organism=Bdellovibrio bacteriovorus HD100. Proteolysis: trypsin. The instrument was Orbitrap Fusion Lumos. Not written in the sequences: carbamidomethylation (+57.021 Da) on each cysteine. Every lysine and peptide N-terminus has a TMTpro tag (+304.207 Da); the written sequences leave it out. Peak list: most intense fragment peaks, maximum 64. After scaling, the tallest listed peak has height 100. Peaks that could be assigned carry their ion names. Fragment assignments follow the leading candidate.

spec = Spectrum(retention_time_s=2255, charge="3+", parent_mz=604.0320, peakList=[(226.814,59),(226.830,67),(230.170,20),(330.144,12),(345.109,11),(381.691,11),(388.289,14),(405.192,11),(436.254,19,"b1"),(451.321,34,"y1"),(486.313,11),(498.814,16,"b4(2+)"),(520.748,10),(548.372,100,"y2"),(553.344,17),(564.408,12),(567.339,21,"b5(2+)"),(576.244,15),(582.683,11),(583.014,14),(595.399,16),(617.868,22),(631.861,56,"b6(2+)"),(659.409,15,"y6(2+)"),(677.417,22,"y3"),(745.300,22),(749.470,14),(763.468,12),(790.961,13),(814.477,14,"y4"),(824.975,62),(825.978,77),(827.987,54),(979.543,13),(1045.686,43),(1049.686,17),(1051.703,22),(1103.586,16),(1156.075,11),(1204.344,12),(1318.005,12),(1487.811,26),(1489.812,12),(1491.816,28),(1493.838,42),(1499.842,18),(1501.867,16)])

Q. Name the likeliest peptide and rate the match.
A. MGAKHEPK
Probability correct: 99%
Other candidates: none in contention

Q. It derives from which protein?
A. Small ribosomal subunit protein bS16 (rpsP, P62227), residues 10 to 17.

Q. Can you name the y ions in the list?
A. y1, y2, y3, y4 and y6.